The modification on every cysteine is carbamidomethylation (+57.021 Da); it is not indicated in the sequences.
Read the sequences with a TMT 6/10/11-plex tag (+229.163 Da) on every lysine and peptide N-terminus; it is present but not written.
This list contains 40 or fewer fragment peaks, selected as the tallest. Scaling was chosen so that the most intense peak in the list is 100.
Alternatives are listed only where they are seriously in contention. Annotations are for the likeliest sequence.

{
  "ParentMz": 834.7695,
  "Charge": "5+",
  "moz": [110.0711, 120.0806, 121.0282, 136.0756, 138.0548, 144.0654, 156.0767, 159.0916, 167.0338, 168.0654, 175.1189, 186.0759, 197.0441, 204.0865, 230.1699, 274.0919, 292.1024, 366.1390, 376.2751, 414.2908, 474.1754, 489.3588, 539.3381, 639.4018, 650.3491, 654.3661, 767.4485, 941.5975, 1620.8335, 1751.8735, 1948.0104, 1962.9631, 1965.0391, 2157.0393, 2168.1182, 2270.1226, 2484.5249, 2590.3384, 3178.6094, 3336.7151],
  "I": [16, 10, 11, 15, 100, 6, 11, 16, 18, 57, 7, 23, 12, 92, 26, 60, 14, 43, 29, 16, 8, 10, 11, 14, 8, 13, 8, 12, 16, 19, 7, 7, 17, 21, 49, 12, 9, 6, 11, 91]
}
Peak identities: 156.0767 [y1]; 474.1754 [y4]; 414.2908 [b2]; 639.4018 [b4]; 138.0548 [HexNAc fragment oxonium]; 144.0654 [HexNAc fragment oxonium]; 168.0654 [HexNAc-2H2O oxonium]; 186.0759 [HexNAc-H2O oxonium]; 204.0865 [HexNAc oxonium]; 274.0919 [NeuAc-H2O oxonium]; 292.1024 [NeuAc oxonium]; 366.1390 [HexHexNAc oxonium]; 1965.0391 [Y0]; 2168.1182 [Y1]; 110.0711 [imm(H)]; 230.1699 [cleaved tag]
Best match: ALPQPQN[+2204.7724]VTSLLGCTH, 0.90
Modified residues: an N-glycan of composition HexNAc4Hex5NeuAc2 on N7 | Chemical formula: C166[13C]4H278N29[15N]O87S | Mass error: +0.8 ppm | Explained intensity: 59% | Protein: Hemopexin (HPX, P02790) | Residues: 447-462 | Organism: Homo sapiens | Stretches of unproven order: A1-L2, P3-Q4, P5-L12, G13-T15

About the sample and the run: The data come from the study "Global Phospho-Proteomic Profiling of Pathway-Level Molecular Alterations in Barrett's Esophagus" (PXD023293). Species sampled: Homo sapiens. Sample details: material: esophageal biopsy; multiplexed: Barrett's esophagus, paired adjacent normal and non-Barrett's control biopsies. Protease: trypsin. Spectra from Q Exactive HF-X. Processing: isotope clusters collapsed and converted to charge 1; other peaks left as measured.